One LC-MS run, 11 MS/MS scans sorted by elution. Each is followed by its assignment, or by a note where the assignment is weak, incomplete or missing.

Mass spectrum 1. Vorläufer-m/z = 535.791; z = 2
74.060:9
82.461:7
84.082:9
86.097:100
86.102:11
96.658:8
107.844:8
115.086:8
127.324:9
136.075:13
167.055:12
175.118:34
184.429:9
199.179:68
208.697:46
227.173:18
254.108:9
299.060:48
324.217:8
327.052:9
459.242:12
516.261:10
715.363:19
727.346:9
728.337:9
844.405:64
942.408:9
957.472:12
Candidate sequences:
1. LLEAQGHFR: 0.99
Mods: none
Bond coverage: 6 of 8
Organism: Felis catus
Neutral mass: 1069.567 Da
What each peak is:
* 175.118 = y1
* 459.242 = y3
* 516.261 = y4
* 715.363 = y6
* 844.405 = y7
* 957.472 = y8
* 227.173 = b2
* 199.179 = a2
* 86.097 = imm. L/I

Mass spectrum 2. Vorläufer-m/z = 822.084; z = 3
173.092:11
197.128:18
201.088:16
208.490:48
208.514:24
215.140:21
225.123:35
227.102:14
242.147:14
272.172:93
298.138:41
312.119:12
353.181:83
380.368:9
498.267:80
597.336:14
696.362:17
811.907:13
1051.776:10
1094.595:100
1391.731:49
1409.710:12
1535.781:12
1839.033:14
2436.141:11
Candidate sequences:
1. ELQAEATVSGSPEAPGTNKVPEPR: 0.90
Mods: none
Bond coverage: 7 of 23
Organism: Felis catus
Neutral mass: 2463.230 Da
What each peak is:
* 272.172 = y2
* 498.267 = y4
* 597.336 = y5
* 1094.595 = y10
* 1391.731 = y13
* 696.362 = y13^2
* 1535.781 = y15
* 811.907 = y16^2
* 225.123 = b2-H2O
* 353.181 = b3-H2O
* 215.140 = a2
* 173.092 = internal-AT
* 197.128 = internal-VP
* 201.088 = internal-AE
* 227.102 = internal-PE
* 242.147 = internal-LQ
* 298.138 = internal-PEA

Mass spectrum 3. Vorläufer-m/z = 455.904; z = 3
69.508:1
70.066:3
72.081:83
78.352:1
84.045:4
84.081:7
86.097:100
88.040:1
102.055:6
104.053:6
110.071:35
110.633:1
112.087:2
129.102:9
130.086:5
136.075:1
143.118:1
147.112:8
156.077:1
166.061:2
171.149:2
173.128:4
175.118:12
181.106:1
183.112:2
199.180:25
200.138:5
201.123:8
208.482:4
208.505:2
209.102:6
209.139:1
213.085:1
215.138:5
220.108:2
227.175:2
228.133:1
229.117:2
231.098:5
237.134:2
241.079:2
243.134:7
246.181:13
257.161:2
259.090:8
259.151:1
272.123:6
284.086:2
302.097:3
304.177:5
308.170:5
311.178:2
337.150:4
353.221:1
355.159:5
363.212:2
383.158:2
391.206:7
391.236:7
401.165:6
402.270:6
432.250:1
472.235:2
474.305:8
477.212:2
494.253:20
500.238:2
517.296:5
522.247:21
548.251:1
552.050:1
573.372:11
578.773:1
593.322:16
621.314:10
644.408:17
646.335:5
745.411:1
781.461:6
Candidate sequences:
1. RFSMVVEDGVVK: 0.90
Mods: none
Bond coverage: 10 of 11
Organism: Felis catus
Neutral mass: 1364.690 Da
What each peak is:
* 147.112 = y1
* 246.181 = y2
* 173.128 = y3^2
* 402.270 = y4
* 517.296 = y5
* 259.151 = y5^2
* 646.335 = y6
* 745.411 = y7
* 304.177 = b2
* 391.206 = b3
* 522.247 = b4
* 621.314 = b5
* 129.102 = y1-H2O
* 130.086 = y1-NH3
* 363.212 = a3
* 494.253 = a4
* 593.322 = a5
* 272.123 = internal-DGV
* 284.086 = internal-EDG-H2O
* 302.097 = internal-EDG
* 401.165 = internal-VEDG
* 72.081 = imm. V
* 84.045 = imm. E-H2O
* 84.081 = imm. K-NH3
* 88.040 = imm. D
* 102.055 = imm. E
* 104.053 = imm. M
* 112.087 = imm. R-NH3

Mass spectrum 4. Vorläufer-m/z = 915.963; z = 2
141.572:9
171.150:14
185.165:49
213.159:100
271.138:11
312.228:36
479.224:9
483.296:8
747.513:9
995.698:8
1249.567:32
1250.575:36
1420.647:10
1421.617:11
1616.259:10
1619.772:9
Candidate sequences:
1. VIVVGNPANTNC(cam)LTAC(cam)K: 0.90
Mods: carbamidomethylation on C12 and carbamidomethylation on C16
Bond coverage: 4 of 16
Organism: Felis catus
Neutral mass: 1829.911 Da
What each peak is:
* 479.224 = y4
* 1249.567 = y11
* 213.159 = b2
* 312.228 = b3
* 185.165 = a2
* 271.138 = internal-VGN
* 1250.575 = y11 iso1

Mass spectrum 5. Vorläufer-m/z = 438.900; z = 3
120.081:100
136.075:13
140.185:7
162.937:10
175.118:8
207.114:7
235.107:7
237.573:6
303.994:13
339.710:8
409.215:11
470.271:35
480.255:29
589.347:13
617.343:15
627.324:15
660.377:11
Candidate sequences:
1. RIAEFAFAYAR: 0.99
Mods: none
Bond coverage: 6 of 10
Organism: Felis catus
Neutral mass: 1313.678 Da
What each peak is:
* 175.118 = y1
* 409.215 = y3
* 480.255 = y4
* 627.324 = y5
* 470.271 = b4
* 617.343 = b5
* 589.347 = a5
* 207.114 = internal-AY-CO
* 235.107 = internal-AY
* 120.081 = imm. F
* 136.075 = imm. Y

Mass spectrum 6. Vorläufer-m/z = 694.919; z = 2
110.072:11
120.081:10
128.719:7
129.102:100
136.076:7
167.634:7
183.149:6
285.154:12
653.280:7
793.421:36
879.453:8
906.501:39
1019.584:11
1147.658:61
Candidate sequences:
1. KLQLLMRMISR: 0.90
2. LKGAILTTMLATR: 0.05
Mods: none
Bond coverage: 4 of 10
Organism: Felis catus
Neutral mass: 1387.823 Da
What each peak is (top candidate):
* 793.421 = y6
* 906.501 = y7
* 1019.584 = y8
* 1147.658 = y9

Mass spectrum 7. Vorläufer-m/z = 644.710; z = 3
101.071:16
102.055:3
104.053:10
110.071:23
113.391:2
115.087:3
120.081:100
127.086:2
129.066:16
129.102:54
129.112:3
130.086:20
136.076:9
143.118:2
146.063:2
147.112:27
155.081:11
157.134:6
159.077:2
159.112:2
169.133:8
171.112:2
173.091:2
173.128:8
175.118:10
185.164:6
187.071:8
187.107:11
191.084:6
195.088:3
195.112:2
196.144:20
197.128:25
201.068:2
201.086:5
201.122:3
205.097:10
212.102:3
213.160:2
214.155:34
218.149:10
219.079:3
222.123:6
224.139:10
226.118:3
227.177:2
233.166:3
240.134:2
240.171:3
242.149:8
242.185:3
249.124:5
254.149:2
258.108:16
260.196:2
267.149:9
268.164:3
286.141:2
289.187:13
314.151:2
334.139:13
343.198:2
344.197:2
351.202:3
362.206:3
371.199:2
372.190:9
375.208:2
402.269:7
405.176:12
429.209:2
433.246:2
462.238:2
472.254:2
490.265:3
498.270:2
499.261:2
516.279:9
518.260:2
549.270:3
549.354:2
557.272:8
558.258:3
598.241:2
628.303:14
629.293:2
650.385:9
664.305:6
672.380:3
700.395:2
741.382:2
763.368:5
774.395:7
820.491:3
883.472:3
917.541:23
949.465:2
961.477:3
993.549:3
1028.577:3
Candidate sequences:
1. QIFGEAIKQPGITFIAAK: 0.90
Mods: none
Bond coverage: 8 of 17
Neutral mass: 1931.108 Da
What each peak is:
* 147.112 = y1
* 218.149 = y2
* 289.187 = y3
* 402.269 = y4
* 650.385 = y6
* 820.491 = y8
* 917.541 = y9
* 242.149 = b2
* 129.102 = y1-H2O
* 130.086 = y1-NH3
* 201.122 = y2-NH3
* 1028.577 = y10-NH3
* 224.139 = b2-H2O
* 372.190 = b3-NH3
* 429.209 = b4-NH3
* 557.272 = b5-H2O
* 558.258 = b5-NH3
* 628.303 = b6-H2O
* 629.293 = b6-NH3
* 101.071 = a1
* 214.155 = a2
* 127.086 = internal-PG-CO
* 143.118 = internal-GI-CO
* 155.081 = internal-PG
* 159.077 = internal-GE-CO
* 171.112 = internal-GI
* 173.091 = internal-EA-CO
* 187.071 = internal-GE
* 201.086 = internal-EA
* 205.097 = internal-FG
* 226.118 = internal-QP
* 242.185 = internal-IK
* 249.124 = internal-TF
* 258.108 = internal-GEA
* 268.164 = internal-PGI
* 334.139 = internal-FGE
* 344.197 = internal-ITF-H2O
* 362.206 = internal-ITF
* 405.176 = internal-FGEA
* 433.246 = internal-TFIA
* 516.279 = internal-PGITF
* 102.055 = imm. E
* 120.081 = imm. F

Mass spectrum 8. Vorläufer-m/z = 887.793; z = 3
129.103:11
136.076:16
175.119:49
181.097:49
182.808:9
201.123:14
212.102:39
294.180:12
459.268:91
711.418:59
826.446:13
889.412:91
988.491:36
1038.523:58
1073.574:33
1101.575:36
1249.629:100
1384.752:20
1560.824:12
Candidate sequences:
1. FRENVQDVLPTLPNPDDYFLLR: 0.90
Mods: none
Bond coverage: 8 of 21
Organism: Felis catus
Neutral mass: 2660.357 Da
What each peak is:
* 175.119 = y1
* 711.418 = y5
* 826.446 = y6
* 1038.523 = y8
* 1249.629 = y10
* 1560.824 = y13
* 889.412 = b7
* 988.491 = b8
* 1101.575 = b9
* 1073.574 = a9
* 212.102 = internal-PN
* 136.076 = imm. Y

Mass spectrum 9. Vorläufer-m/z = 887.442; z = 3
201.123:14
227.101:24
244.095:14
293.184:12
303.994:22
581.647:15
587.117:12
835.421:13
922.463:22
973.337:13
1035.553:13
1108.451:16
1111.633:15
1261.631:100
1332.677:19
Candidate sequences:
1. LSLETEGAGEGAAAAAPELSALEEAFR: 0.60
2. something else: 0.40
Neutral mass: 2659.304 Da
What each peak is:
* 835.421 = y7
* 922.463 = y8
* 1035.553 = y9
* 1261.631 = y11
* 1332.677 = y12
* 201.123 = b2
* 227.101 = internal-PE
* 244.095 = internal-GEG

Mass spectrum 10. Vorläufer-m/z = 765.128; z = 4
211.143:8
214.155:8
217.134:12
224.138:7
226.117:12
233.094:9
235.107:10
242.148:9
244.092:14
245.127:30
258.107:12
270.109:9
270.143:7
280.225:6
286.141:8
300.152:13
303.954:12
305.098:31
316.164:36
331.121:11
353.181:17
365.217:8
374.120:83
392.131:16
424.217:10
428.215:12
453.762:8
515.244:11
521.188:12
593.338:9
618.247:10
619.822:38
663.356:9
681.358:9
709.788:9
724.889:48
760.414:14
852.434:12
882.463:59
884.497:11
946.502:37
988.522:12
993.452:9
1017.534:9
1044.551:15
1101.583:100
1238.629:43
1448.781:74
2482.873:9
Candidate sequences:
1. (ac)-MMSFSGADALLGAPFAPLHGGGSLHYALAR: 0.90
Mods: acetylation on the N-terminus
Bond coverage: 10 of 29
Organism: Felis catus
Neutral mass: 3056.483 Da
What each peak is:
* 593.338 = y5
* 1044.551 = y10
* 1101.583 = y11
* 1238.629 = y12
* 619.822 = y12^2
* 1448.781 = y14
* 724.889 = y14^2
* 760.414 = y15^2
* 882.463 = y17^2
* 946.502 = y19^2
* 305.098 = b2
* 392.131 = b3
* 374.120 = b3-H2O
* 521.188 = b4-H2O
* 211.143 = internal-PL
* 217.134 = internal-PF-CO
* 226.117 = internal-GAP
* 235.107 = internal-SF
* 242.148 = internal-LGA
* 244.092 = internal-GAD
* 245.127 = internal-PF
* 258.107 = internal-ADA
* 316.164 = internal-APF
* 663.356 = internal-PFAPLH

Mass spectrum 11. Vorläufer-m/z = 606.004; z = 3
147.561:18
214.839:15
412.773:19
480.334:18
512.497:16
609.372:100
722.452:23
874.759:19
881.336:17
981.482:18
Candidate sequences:
1. RLPLEILEFVQEAMK: 0.90
Mods: none
Bond coverage: 4 of 14
Organism: Felis catus
Neutral mass: 1814.990 Da
What each peak is:
* 981.482 = y8
* 480.334 = b4
* 609.372 = b5
* 722.452 = b6

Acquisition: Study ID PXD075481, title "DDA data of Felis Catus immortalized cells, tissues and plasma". Organism: Felis catus. Sample conditions: material: brain tissue; health: healthy. The proteins were cleaved with trypsin. Fragmentation was carried out by HCD, with Q Exactive HF as the instrument.